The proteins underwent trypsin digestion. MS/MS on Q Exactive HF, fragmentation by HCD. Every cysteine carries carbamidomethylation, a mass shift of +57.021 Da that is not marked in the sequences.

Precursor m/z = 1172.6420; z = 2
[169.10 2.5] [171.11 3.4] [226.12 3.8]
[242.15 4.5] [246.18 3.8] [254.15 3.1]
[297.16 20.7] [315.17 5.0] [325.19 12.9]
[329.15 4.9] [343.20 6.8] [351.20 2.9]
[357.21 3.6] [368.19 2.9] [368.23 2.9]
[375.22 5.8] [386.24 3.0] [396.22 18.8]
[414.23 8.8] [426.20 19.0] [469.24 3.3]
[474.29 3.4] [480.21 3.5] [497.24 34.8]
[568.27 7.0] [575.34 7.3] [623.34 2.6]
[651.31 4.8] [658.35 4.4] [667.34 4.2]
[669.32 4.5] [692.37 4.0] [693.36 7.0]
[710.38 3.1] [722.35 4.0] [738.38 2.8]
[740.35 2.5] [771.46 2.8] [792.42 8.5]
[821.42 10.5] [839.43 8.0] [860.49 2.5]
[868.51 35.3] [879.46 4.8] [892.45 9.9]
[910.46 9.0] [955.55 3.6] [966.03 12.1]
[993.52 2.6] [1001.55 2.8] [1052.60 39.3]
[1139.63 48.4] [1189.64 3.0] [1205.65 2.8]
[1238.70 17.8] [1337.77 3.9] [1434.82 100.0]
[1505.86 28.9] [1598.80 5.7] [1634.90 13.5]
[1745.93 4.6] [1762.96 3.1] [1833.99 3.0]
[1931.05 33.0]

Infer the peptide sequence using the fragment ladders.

The precursor, m/z 1172.6420 with charge state 2+, has neutral mass 2343.269 Da.

y-ion ladder, read starting at the C-terminus, from H2O plus a proton (19.018):
y2 246.18: +227.16 = a gap (could be K + V, in either order)
y3 375.22: +129.04 = E
y4 474.29: +99.07 = V
y5 575.34: +101.05 = T
y7 771.46: +196.12 = a gap (could be P + V, in either order)
y8 868.51: +97.05 = P
y9 955.55: +87.04 = S
y10 1052.60: +97.05 = P
y11 1139.63: +87.03 = S
y12 1238.70: +99.07 = V
y13 1337.77: +99.07 = V
y14 1434.82: +97.05 = P
y15 1505.86: +71.04 = A
y16 1634.90: +129.04 = E
y17 1762.96: +128.06 = Q
y18 1833.99: +71.03 = A
y19 1931.05: +97.06 = P
From the end of the y ladder to the whole peptide (MH+): 413.23 = a gap of unknown composition

b series from the N-terminal end, starting value H+ (1.007):
b2 171.11: +170.10 = a gap (could be A + V, or G + L/I, in either order)
b3 242.15: +71.04 = A
b4 343.20: +101.05 = T
b5 414.23: +71.03 = A
b? 710.38: +296.15 = a gap of unknown composition
b? 839.43: +129.05 = E
b? 910.46: +71.03 = A
b? 1205.65: +295.19 = a gap of unknown composition

Reading, N- to C-terminus: (170.10 Da)ATAPAQEAPVVSPSP(196.12 Da)TVE(227.16 Da) (unresolved stretches are given as masses).

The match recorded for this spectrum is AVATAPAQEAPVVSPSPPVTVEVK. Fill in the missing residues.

170.10 Da is AV, whose residues add up to 170.106.
196.12 Da is PV, whose residues add up to 196.121.
227.16 Da is VK, whose residues add up to 227.163.
Whole peptide: calculated 2343.269 Da, measured 2343.269.

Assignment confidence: 99%
Labelled peaks: 246.18 (y2), 375.22 (y3), 474.29 (y4), 575.34 (y5), 771.46 (y7), 868.51 (y8), 955.55 (y9), 1052.60 (y10), 1139.63 (y11), 1238.70 (y12), 1337.77 (y13), 1434.82 (y14), 1505.86 (y15), 1634.90 (y16), 1762.96 (y17), 1833.99 (y18), 1931.05 (y19), 966.03 (y19²⁺), 1001.55 (y20²⁺), 171.11 (b2), 242.15 (b3), 343.20 (b4), 414.23 (b5), 710.38 (b8), 839.43 (b9), 910.46 (b10), 1205.65 (b13), 357.21 (y3-H2O), 1745.93 (y17-NH3), 325.19 (b4-H2O), 396.22 (b5-H2O), 692.37 (b8-H2O), 693.36 (b8-NH3), 821.42 (b9-H2O), 892.45 (b10-H2O), 386.24 (a5), 169.10 (internal-AP), 297.16 (internal-PAQ), 329.15 (internal-AQE), 368.19 (internal-APAQ), 426.20 (internal-PAQE), 497.24 (internal-PAQEA), 623.34 (internal-PPVTVE)